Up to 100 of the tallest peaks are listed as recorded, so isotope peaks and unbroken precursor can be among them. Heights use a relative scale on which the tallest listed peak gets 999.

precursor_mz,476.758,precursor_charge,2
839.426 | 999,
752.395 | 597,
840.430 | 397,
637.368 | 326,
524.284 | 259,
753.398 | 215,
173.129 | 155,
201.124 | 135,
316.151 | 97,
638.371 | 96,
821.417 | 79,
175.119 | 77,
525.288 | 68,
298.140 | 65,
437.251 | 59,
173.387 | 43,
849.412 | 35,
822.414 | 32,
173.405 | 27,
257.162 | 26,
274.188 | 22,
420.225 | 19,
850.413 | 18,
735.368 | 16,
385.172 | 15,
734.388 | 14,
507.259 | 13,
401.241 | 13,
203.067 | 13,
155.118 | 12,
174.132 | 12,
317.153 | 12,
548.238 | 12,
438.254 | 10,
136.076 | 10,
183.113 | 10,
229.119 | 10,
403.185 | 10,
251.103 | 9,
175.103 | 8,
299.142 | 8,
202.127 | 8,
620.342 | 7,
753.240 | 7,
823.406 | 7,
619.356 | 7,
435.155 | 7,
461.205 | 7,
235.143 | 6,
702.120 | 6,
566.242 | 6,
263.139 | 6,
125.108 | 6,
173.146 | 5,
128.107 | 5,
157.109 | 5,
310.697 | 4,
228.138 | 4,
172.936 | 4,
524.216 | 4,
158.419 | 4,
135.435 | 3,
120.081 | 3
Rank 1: ISDLSYVR (0.99)
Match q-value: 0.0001
Measured neutral mass: 951.501 Da
Stretches of unproven order: none
Ion assignments: 175.119: y1, 274.188: y2, 437.251: y3, 524.284: y4, 637.368: y5, 752.395: y6, 839.426: y7, 201.124: b2, 316.151: b3, 157.109: y1-H2O, 257.162: y2-NH3, 507.259: y4-NH3, 619.356: y5-H2O, 620.342: y5-NH3, 734.388: y6-H2O, 735.368: y6-NH3, 821.417: y7-H2O, 183.113: b2-H2O, 298.140: b3-H2O, 173.129: a2, 203.067: int(SD), 229.119: int(DL), 235.143: int(YV-CO), 251.103: int(SY), 263.139: int(YV), 403.185: int(SDLS), 136.076: immonium Y, 202.127: b2 isotope, 299.142: b3-H2O isotope, 317.153: b3 isotope, 438.254: y3 isotope, 525.288: y4 isotope, 638.371: y5 isotope, 753.398: y6 isotope, 822.414: y7-H2O isotope, 840.430: y7 isotope

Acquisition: The sample comes from Ferrimicrobium acidiphilum DSM 19497. Conditions of this sample: run type: fraction series; strain: DSM 19497; material: cells; fraction: basic reverse phase fraction 08. Protease: trypsin. Tandem mass spectra were obtained on Orbitrap Fusion by means of HCD fragmentation.